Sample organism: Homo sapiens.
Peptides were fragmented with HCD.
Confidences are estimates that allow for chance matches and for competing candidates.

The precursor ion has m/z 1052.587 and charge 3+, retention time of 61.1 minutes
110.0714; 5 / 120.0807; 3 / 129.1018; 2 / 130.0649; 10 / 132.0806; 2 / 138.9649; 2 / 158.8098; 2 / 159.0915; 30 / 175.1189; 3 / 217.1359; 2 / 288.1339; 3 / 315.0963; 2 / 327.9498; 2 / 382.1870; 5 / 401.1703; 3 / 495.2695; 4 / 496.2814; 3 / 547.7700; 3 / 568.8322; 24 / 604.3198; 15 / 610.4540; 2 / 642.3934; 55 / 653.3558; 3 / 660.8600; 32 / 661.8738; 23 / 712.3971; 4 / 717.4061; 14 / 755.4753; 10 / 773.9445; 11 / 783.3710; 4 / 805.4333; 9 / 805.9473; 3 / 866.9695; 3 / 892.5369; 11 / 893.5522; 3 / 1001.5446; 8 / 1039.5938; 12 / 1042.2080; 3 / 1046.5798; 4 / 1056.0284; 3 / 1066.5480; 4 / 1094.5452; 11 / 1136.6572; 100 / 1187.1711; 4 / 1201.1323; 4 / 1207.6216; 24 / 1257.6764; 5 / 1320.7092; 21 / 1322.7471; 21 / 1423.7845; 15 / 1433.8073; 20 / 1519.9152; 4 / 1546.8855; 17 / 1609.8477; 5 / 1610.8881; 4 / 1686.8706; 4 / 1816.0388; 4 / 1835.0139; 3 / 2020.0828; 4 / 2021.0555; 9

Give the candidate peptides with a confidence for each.
* [Gln->pyro-Glu]-QDTTPTRPTLLILLWTWPFHIPVALSR, probability 0.99

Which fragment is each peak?
y1 = 175.1189 | y6 = 642.3934 | y7 = 755.4753 | y8 = 892.5369 | y9 = 1039.5938 | y10 = 1136.6572 | y10²⁺ = 568.8322 | y11 = 1322.7471 | y11²⁺ = 661.8738 | y12 = 1423.7845 | y12²⁺ = 712.3971 | y13 = 1609.8477 | y13²⁺ = 805.4333 | b7 = 783.3710 | b10 = 1094.5452 | b10²⁺ = 547.7700 | b11 = 1207.6216 | b11²⁺ = 604.3198 | b12 = 1320.7092 | b12²⁺ = 660.8600 | b13 = 1433.8073 | b13²⁺ = 717.4061 | b14 = 1546.8855 | b14²⁺ = 773.9445 | b15²⁺ = 866.9695 | b17 = 2020.0828 | b20²⁺ = 1201.1323 | b21²⁺ = 1257.6764 | y11-NH3²⁺ = 653.3558 | b17-H2O²⁺ = 1001.5446 | a10 = 1066.5480 | prec-H2O³⁺ = 1046.5798 | internal WT = 288.1339 | internal PFH = 382.1870 | internal PFHI = 495.2695 | immonium H = 110.0714 | immonium F = 120.0807 | immonium W = 159.0915

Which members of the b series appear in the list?
b7, b10, b11, b12, b13, b14, b15, b17, b20 and b21.

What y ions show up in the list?
y1, y6, y7, y8, y9, y10, y11, y12 and y13.